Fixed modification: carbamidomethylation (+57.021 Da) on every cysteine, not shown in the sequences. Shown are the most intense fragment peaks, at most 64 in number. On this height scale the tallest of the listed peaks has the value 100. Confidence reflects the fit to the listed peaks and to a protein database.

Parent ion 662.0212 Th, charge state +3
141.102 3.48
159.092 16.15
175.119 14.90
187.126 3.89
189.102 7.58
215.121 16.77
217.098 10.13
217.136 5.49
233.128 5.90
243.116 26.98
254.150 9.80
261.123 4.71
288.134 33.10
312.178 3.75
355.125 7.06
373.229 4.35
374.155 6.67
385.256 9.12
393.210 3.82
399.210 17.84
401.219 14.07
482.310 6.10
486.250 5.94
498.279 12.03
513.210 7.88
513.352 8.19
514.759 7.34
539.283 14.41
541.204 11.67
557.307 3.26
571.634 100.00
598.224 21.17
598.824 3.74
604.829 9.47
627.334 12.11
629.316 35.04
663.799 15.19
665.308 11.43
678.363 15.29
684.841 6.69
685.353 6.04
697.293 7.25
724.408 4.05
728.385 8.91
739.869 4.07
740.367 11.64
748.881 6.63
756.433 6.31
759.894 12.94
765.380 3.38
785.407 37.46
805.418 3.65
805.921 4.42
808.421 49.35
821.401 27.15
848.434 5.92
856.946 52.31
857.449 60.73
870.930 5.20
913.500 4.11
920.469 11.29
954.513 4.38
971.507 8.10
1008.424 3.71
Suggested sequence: ASLPPYFSQGPSNRPPIR (near certain, 99%)
Elemental formula: C90H138N26O25
Monoisotopic mass: 1983.0326 Da
Share of listed intensity explained: 39%
From protein: Lymphocyte cytosolic protein 2 (LCP2, Q13094)
Position in protein: 375-392
Matched peaks: 571.634 y15^3+, 857.449 y15^2+ isotope, 856.946 y15^2+, 808.421 y14^2+, 678.363 y12^2+, 175.119 y1, 759.894 y13^2+, 254.150 b3-H2O, 604.829 y11^2+, 385.256 y3, 482.310 y4, 848.434 y15-NH3^2+

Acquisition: Sample: Homo sapiens. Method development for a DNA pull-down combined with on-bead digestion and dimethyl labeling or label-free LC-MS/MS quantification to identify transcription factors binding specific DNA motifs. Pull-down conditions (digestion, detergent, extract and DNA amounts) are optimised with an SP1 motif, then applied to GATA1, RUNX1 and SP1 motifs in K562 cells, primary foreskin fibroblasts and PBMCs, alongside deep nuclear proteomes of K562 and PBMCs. Sample details: material: peripheral blood mononuclear cell nuclear extract; treatment: none (nuclear proteome); extract: nuclear extract, FASP digest; method: label-free, SAX fractionation; fraction: SAX pH 11. Peptide fragmentation: HCD.